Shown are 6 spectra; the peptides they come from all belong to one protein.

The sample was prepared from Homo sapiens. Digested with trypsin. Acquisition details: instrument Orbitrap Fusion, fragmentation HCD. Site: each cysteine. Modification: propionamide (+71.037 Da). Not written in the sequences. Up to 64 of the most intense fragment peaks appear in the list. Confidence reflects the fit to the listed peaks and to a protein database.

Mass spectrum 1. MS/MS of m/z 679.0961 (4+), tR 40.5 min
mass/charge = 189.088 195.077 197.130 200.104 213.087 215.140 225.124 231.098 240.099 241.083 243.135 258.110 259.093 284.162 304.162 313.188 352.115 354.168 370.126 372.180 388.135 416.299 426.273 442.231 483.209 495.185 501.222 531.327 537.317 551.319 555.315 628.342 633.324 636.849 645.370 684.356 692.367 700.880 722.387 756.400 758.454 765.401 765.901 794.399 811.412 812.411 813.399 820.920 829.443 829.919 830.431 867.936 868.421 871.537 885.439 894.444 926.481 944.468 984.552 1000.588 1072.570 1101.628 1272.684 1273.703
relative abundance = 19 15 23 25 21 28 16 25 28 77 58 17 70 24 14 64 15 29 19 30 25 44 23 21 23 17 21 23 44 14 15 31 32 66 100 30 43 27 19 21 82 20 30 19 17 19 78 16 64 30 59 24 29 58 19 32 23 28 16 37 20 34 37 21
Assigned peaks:
416.299 y(3) +RLK
531.327 y(4) +D
645.370 y(5) +N
758.454 y(6) +I
871.537 y(7) +L
1000.588 y(8) +E
1101.628 y(9) +T
551.319 y(9)^2
1272.684 y(11) +GN
636.849 y(11)^2
700.880 y(12)^2 +Q
765.401 y(13)^2 +E
829.919 y(14)^2 +E
894.444 y(15)^2 +E
313.188 b(3) +IAQ
426.273 b(4) +L
555.315 b(5) +E
684.356 b(6) +E
813.399 b(7) +E
926.481 b(8) +L
628.342 y(5)-NH3
692.367 y(12)-NH3^2
756.400 y(13)-H2O^2
820.920 y(14)-H2O^2
885.439 y(15)-H2O^2
200.104 int. AQ
213.087 int. TE-H2O
215.140 int. LE-CO
225.124 int. LE-H2O
231.098 int. TE
240.099 int. EQ-H2O
241.083 int. EE-H2O
243.135 int. LE
258.110 int. EQ
259.093 int. EE
354.168 int. LEE-H2O
370.126 int. EEE-H2O
372.180 int. LEE
388.135 int. EEE
442.231 int. AQLE
501.222 int. LEEE
765.901 y(13)^2 isotope
Sequence: IAQLEEELEEEQGNTELINDRLK
Posterior probability: 99%

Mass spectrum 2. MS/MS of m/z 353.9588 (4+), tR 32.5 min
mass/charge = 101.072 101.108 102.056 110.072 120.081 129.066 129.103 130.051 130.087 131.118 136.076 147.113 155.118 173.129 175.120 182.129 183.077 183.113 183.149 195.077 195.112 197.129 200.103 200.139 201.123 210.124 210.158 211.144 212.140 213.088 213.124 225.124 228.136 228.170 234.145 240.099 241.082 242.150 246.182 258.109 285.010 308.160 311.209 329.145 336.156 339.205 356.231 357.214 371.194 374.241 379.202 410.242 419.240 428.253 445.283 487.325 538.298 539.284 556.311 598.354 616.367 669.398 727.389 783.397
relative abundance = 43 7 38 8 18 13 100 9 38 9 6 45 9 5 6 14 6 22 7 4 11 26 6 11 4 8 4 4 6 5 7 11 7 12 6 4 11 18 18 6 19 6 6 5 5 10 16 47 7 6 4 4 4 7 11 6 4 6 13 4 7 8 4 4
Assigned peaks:
147.113 y(1) +K
246.182 y(2) +V
374.241 y(3) +Q
487.325 y(4) +L
616.367 y(5) +E
228.170 b(2) +KV
357.214 b(3) +E
428.253 b(4) +A
556.311 b(5) +Q
669.398 b(6) +L
129.103 y(1)-H2O
130.087 y(1)-NH3
356.231 y(3)-H2O
598.354 y(5)-H2O
210.158 b(2)-H2O
211.144 b(2)-NH3
339.205 b(3)-H2O
410.242 b(4)-H2O
538.298 b(5)-H2O
539.284 b(5)-NH3
101.108 a(1)
329.145 int. EAQ
371.194 int. LQE
101.072 Imm-Q
102.056 Imm-E
Sequence: KVEAQLQELQVK
Posterior probability: 99%

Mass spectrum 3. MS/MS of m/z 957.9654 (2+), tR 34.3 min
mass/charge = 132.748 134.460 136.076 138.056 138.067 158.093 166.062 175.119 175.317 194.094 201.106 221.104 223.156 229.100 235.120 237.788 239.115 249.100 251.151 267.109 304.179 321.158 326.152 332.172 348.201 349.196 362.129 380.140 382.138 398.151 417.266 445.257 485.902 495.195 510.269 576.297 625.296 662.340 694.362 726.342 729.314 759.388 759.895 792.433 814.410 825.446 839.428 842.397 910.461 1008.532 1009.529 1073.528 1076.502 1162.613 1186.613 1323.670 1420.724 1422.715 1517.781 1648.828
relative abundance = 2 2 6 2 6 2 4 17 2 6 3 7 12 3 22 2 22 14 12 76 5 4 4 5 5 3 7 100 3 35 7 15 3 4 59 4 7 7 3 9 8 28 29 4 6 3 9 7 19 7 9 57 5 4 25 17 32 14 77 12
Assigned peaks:
175.119 y(1) +R
510.269 y(4) +TAY
625.296 y(5) +D
726.342 y(6) +T
839.428 y(7) +I
910.461 y(8) +A
1073.528 y(9) +Y
1186.613 y(10) +I
1323.670 y(11) +H
662.340 y(11)^2
1420.724 y(12) +P
1517.781 y(13) +P
759.388 y(13)^2
1648.828 y(14) +M
267.109 b(2) +HE
398.151 b(3) +M
729.314 b(6) +PPH
842.397 b(7) +I
1076.502 b(9) +YA
158.093 y(1)-NH3
321.158 y(2)-NH3
249.100 b(2)-H2O
380.140 b(3)-H2O
239.115 a(2)
814.410 a(7)
201.106 int. MP-CO
223.156 int. HI-CO
229.100 int. MP
235.120 int. PH
251.151 int. HI
326.152 int. MPP
332.172 int. PPH
445.257 int. PPHI
136.076 Imm-Y
759.895 y(13)^2 isotope
Sequence: HEMPPHIYAITDTAYR
Posterior probability: 99%

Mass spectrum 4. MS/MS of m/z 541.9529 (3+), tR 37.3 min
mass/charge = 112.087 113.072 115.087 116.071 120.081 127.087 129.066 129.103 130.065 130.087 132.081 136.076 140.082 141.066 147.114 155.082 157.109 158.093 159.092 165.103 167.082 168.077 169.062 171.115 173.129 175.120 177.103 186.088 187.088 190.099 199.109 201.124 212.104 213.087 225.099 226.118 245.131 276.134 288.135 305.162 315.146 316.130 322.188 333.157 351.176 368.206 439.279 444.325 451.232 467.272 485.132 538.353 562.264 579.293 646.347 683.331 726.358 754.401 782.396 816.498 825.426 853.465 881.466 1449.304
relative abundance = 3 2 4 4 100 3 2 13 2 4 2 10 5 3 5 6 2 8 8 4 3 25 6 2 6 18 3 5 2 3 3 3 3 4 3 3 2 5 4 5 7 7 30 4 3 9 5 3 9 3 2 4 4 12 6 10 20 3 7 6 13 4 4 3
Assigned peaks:
175.120 y(1) +R
322.188 y(2) +F
451.232 y(3) +E
226.118 y(3)^2
579.293 y(4) +Q
726.358 y(5) +F
825.426 y(6) +V
646.347 y(10)^2
186.088 b(2) +QG
333.157 b(3) +F
157.109 y(1)-H2O
562.264 y(4)-NH3
168.077 b(2)-H2O
169.062 b(2)-NH3
315.146 b(3)-H2O
316.130 b(3)-NH3
683.331 b(6)-NH3
782.396 b(7)-NH3
881.466 b(8)-NH3
158.093 a(2)
305.162 a(3)
212.104 int. PN
245.131 int. FP
276.134 int. FQ
368.206 int. PNR
467.272 int. PNRV
112.087 Imm-R-NH3
120.081 Imm-F
Sequence: QGFPNRVVFQEFR
Posterior probability: 99%

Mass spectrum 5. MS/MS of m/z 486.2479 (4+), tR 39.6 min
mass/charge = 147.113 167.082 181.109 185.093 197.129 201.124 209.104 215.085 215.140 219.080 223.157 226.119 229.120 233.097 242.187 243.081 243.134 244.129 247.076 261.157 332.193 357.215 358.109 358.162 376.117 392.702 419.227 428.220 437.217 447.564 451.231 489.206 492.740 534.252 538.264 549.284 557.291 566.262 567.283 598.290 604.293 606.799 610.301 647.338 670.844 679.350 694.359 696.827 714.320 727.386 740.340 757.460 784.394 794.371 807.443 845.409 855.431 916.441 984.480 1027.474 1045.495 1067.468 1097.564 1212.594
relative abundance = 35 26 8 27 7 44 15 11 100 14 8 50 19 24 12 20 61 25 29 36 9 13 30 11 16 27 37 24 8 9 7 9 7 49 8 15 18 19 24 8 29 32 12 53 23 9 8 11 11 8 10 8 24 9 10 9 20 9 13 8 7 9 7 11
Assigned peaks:
147.113 y(1) +K
261.157 y(2) +N
332.193 y(3) +A
419.227 y(4) +S
534.252 y(5) +D
647.338 y(6) +I
784.394 y(7) +H
392.702 y(7)^2
855.431 y(8) +A
428.220 y(8)^2
984.480 y(9) +E
492.740 y(9)^2
1097.564 y(10) +L
549.284 y(10)^2
1212.594 y(11) +D
606.799 y(11)^2
670.844 y(12)^2 +K
447.564 y(12)^3
727.386 y(13)^2 +L
567.283 y(15)^3 +MD
610.301 y(16)^3 +E
243.134 b(2) +LE
489.206 b(4) +MD
845.409 b(7) +LKD
244.129 y(2)-NH3
598.290 y(11)-NH3^2
215.140 a(2)
181.109 int. AH-CO
201.124 int. DL-CO
209.104 int. AH
219.080 int. MD-CO
229.120 int. DL
242.187 int. LK
247.076 int. MD
357.215 int. DLK
358.109 int. EMD-H2O
358.162 int. DLE
376.117 int. EMD
437.217 int. AHID
451.231 int. LEAH
Sequence: LEMDLKDLEAHIDSANK
Posterior probability: 99%

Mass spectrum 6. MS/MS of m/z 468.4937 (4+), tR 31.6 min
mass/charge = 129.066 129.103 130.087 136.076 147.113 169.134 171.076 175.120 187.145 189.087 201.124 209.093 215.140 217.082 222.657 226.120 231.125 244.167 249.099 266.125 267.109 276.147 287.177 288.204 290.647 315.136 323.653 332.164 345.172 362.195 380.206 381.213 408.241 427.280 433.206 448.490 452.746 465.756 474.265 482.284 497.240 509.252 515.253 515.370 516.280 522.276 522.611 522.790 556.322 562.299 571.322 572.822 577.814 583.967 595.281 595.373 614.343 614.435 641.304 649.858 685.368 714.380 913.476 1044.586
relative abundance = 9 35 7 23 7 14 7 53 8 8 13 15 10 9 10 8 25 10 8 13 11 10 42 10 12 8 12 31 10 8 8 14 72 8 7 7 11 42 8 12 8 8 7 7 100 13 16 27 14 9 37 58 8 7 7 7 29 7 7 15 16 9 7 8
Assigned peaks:
175.120 y(1) +R
288.204 y(2) +L
222.657 y(3)^2 +R
287.177 y(4)^2 +E
408.241 y(6)^2 +LE
465.756 y(7)^2 +D
516.280 y(8)^2 +T
572.822 y(9)^2 +I
380.206 b(3) +NKH
509.252 b(4) +E
290.647 b(5)^2 +A
427.280 y(3)-NH3
556.322 y(4)-NH3
685.368 y(5)-NH3
913.476 y(7)-NH3
226.120 b(2)-NH3
362.195 b(3)-H2O
187.145 int. IT-CO
189.087 int. TD-CO
215.140 int. IT
217.082 int. TD
249.099 int. HE-H2O
267.109 int. HE
332.164 int. AM(ox)I
Sequence: NKHEAM(ox)ITDLEERLR
Posterior probability: 99%

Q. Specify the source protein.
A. Myosin-9 (MYH9, P35579).